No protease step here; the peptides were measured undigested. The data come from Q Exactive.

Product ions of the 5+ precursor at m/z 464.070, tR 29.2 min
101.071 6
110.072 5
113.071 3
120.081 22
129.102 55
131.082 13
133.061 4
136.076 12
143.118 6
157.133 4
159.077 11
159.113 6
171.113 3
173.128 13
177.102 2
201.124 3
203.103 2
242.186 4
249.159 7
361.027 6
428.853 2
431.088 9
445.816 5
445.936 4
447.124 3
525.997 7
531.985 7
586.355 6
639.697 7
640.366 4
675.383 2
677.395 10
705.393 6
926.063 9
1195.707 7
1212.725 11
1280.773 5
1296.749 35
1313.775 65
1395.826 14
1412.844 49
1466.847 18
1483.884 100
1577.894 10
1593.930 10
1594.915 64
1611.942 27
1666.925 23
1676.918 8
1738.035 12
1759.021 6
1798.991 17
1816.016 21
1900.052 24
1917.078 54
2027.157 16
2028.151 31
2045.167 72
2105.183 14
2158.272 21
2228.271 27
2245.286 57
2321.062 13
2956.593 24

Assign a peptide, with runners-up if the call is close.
{"ASIKTGFQAVTGKRAQLRAKAN": "99%"}

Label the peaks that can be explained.
133.06,y1+
1212.73,y11+
1313.78,y12+
1412.84,y13+
1483.88,y14+
1611.94,y15+
1759.02,y16+
1816.02,y17+
1917.08,y18+
639.70,y18+++
2045.17,y19+
2158.27,y20+
2245.29,y21+
159.08,b2+
705.39,b7+
1195.71,y11-NH3+
1296.75,y12-NH3+
1395.83,y13-NH3+
1466.85,y14-NH3+
1593.93,y15-H2O+
1594.92,y15-NH3+
1798.99,y17-NH3+
1900.05,y18-NH3+
2027.16,y19-H2O+
2028.15,y19-NH3+
2228.27,y21-NH3+
131.08,a2+
677.40,a7+
143.12,internal AV-CO
171.11,internal AV
173.13,internal SI-CO
201.12,internal SI
242.19,internal IK
101.07,imm Q
120.08,imm F